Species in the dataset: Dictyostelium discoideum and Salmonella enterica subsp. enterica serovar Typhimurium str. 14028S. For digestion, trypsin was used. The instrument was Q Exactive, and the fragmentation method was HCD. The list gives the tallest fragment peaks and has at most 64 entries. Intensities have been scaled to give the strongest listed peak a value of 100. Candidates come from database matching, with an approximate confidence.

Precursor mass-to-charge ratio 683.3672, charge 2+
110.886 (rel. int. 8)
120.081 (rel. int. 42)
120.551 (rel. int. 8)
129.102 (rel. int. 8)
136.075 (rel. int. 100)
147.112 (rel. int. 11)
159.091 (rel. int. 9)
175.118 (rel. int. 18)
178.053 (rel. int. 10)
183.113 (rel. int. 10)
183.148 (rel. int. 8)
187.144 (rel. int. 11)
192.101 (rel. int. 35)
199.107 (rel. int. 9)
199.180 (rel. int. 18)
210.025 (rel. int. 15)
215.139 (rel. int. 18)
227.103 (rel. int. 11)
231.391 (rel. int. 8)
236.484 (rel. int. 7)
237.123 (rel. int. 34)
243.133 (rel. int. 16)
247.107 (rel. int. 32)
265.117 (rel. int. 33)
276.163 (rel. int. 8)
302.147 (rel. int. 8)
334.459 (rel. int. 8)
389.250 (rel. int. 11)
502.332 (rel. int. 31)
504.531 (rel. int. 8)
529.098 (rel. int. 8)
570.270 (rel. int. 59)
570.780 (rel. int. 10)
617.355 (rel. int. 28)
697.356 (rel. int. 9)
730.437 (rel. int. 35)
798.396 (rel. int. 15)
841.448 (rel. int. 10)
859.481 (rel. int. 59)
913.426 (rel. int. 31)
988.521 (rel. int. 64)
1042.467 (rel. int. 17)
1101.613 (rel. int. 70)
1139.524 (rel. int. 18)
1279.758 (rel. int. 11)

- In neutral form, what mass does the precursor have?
  1364.720 Da, which is the difference m/z − 1.00728 multiplied by 2.

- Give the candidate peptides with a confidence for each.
  1. YTLEELDIITR	0.99

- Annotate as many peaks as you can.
  175.118,y1
276.163,y2
389.250,y3
502.332,y4
617.355,y5
730.437,y6
859.481,y7
988.521,y8
1101.613,y9
265.117,b2
247.107,b2-H2O
237.123,a2
187.144,int TL-CO
215.139,int TL
243.133,int LE
136.075,imm. Y

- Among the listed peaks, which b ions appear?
  b2.

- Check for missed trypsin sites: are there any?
  Zero.

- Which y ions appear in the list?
  y1, y2, y3, y4, y5, y6, y7, y8 and y9.

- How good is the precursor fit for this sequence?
  With a calculated m/z of 683.3666, the error comes to +0.8 ppm.